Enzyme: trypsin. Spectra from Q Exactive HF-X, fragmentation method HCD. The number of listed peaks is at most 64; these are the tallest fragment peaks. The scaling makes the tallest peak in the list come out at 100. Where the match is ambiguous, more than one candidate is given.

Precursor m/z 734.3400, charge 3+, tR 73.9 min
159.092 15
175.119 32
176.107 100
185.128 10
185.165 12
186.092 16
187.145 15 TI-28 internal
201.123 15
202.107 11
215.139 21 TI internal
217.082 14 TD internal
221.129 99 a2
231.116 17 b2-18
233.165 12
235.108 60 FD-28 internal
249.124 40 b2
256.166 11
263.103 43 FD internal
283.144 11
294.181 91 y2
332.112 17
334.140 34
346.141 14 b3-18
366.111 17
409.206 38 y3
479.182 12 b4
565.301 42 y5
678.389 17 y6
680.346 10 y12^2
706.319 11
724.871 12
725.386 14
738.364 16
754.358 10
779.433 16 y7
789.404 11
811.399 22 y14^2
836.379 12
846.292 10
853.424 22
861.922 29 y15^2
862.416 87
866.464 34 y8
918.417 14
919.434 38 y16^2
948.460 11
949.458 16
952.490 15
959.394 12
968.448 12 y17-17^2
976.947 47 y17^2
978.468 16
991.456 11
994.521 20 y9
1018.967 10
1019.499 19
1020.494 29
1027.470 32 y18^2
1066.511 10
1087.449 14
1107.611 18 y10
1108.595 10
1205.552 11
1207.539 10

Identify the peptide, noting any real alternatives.
FTDDTFDDHLQSTIGVDFK [confident]

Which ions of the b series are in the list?
b2 and b4.

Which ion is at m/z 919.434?
The peak at m/z 919.434 is assigned to y16^2, which represents the last 16 residues (DTFDDHLQSTIGVDFK), charge 2+.

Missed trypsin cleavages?
It has none.

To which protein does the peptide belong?
Rab18, RAB family GTPase (Rab18, D7G245), residues 32 to 50.